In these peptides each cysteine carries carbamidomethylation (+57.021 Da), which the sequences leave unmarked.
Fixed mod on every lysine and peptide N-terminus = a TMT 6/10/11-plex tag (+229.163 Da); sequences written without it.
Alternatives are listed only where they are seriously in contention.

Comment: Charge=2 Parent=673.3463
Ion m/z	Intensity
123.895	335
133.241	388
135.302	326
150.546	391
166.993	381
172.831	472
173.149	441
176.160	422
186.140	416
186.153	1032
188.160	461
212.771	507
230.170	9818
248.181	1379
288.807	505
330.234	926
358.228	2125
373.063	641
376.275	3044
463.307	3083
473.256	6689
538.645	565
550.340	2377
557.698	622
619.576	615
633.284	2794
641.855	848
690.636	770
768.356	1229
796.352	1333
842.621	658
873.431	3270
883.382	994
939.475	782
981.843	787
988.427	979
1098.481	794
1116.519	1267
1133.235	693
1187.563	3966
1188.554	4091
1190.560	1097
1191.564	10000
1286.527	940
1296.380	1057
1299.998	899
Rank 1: QDCYSSK
Est. probability: 0.99
Chemical formula: C51[13C]8H94N12[15N]2O19S
Mass error: +2.3 ppm
Intensity explained: 49%
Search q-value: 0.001
Taxon: Homo sapiens
Neutral mass: 1344.678 Da
Fragment ions:
- 230.170: whole tag
- 330.234: a1
- 358.228: b1
- 376.275: y1
- 463.307: y2
- 473.256: b2
- 550.340: y3
- 633.284: b3
- 768.356: a4
- 796.352: b4
- 873.431: y5
- 883.382: b5

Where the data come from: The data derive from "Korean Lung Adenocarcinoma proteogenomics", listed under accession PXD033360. The sample comes from Homo sapiens. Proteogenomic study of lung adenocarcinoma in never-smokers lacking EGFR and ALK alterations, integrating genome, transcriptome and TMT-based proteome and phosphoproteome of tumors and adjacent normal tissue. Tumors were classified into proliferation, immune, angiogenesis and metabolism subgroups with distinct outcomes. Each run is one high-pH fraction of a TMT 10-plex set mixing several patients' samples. Cleavage enzyme: trypsin. Run on Q Exactive, fragmented with HCD.